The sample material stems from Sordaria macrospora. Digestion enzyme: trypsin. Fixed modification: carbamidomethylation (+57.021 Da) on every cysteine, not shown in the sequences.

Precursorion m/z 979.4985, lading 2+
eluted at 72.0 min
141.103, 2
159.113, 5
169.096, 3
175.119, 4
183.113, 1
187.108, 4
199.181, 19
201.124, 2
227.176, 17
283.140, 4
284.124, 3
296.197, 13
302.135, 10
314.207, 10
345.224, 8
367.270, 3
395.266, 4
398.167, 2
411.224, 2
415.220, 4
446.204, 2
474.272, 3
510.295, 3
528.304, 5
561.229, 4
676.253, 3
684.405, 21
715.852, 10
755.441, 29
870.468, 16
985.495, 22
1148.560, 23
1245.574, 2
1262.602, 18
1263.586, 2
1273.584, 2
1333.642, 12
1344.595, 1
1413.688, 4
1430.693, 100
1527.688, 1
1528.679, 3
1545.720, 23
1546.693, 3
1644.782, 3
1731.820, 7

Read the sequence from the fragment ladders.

The neutral mass calculated from the precursor m/z 979.4985 and charge 2+ is 1956.982 Da.

y series (read from the C-terminus; start 19.018, water plus a proton):
y1 175.119: +156.101 = R
y3 345.224: +170.105 = possibly A + V, or G + L/I
y4 474.272: +129.048 = E
y6 684.405: +210.133 = possibly L/I + P
y7 755.441: +71.036 = A
y8 870.468: +115.027 = D
y9 985.495: +115.027 = D
y10 1148.560: +163.065 = Y
y11 1262.602: +114.042 = N
y12 1333.642: +71.040 = A
y13 1430.693: +97.051 = P
y14 1545.720: +115.027 = D
y15 1644.782: +99.062 = V
y16 1731.820: +87.038 = S
From the last y ion to the whole peptide (MH+): 226.17 = possibly L/I + L/I

b series, N-terminal residue first, counted from a proton (1.007):
b2 227.176: +226.169 = possibly L/I + L/I
b3 314.207: +87.031 = S
b5 528.304: +214.097 = possibly D + V

Sequence with mass gaps: {226.169}SVDPANYDDA{210.133}E{170.105}R.

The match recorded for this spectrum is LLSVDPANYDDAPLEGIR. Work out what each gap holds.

LL weighs 226.168, for the gap of 226.169.
PL weighs 210.137, for the gap of 210.133.
GI weighs 170.106, for the gap of 170.105.
Calculated mass 1956.979 Da; observed 1956.982 Da.

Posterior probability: 0.99
Peak labels: y1 +R 175.119, y3 +GI 345.224, y4 +E 474.272, y6 +PL 684.405, y7 +A 755.441, y8 +D 870.468, y9 +D 985.495, y10 +Y 1148.560, y11 +N 1262.602, y12 +A 1333.642, y13 +P 1430.693, y13++ 715.852, y14 +D 1545.720, y15 +V 1644.782, y16 +S 1731.820, b2 +LL 227.176, b3 +S 314.207, b5 +VD 528.304, y11-NH3 1245.574, b3-H2O 296.197, b4-H2O 395.266, b5-H2O 510.295, a2 199.181, internal-PA-CO 141.103, internal-SV-CO 159.113, internal-PA 169.096, internal-LS-H2O 183.113, internal-SV 187.108, internal-LS 201.124, internal-PAN 283.140, internal-DPA 284.124, internal-SVD 302.135, internal-DPAN 398.167, internal-APLE 411.224, internal-LSVD 415.220, internal-PANY 446.204, internal-PANYD 561.229, internal-PANYDD 676.253